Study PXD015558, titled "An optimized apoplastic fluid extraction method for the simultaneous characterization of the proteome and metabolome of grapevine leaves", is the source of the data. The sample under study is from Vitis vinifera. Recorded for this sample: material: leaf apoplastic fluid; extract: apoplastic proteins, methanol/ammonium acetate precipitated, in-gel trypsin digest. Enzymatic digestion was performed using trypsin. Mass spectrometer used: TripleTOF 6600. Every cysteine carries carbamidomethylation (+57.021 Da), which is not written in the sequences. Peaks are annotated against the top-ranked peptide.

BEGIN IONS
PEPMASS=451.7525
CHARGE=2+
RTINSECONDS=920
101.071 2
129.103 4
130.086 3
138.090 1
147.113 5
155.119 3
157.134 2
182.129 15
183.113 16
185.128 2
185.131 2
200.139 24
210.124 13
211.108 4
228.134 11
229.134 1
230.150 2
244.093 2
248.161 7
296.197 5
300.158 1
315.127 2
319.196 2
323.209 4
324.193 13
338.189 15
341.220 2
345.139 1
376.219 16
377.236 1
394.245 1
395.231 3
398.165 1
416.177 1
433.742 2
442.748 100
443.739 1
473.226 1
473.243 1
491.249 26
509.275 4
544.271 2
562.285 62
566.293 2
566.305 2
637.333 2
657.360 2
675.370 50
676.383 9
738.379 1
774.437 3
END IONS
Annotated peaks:
147.113	y(1)
248.161	y(2)
319.196	y(3)
376.219	y(4)
491.249	y(5)
562.285	y(6)
675.370	y(7)
338.189	y(7)^2
774.437	y(8)
228.134	b(2)
341.220	b(3)
129.103	y(1)-H2O
130.086	y(1)-NH3
230.150	y(2)-H2O
473.243	y(5)-H2O
544.271	y(6)-H2O
657.360	y(7)-H2O
210.124	b(2)-H2O
211.108	b(2)-NH3
323.209	b(3)-H2O
324.193	b(3)-NH3
394.245	b(4)-H2O
395.231	b(4)-NH3
509.275	b(5)-H2O
566.293	b(6)-H2O
637.333	b(7)-H2O
738.379	b(8)-H2O
101.071	a(1)
200.139	a(2)
442.748	parent-H2O^2
157.134	internal IA-CO
185.128	internal IA
244.093	internal AN(+0.98)G
300.158	internal IAN(+0.98)
315.127	internal AN(+0.98)GA
345.139	internal N(+0.98)GAT
229.134	b(2)+i
676.383	y(7)+i
Likeliest peptide: QVIAN(+0.98)GATK
Chance of being right: 99%
Modifications: deamidation on N5; Chemical formula: C38H67N11O14; Measured neutral mass: 901.490 Da; Stretches of unproven order: none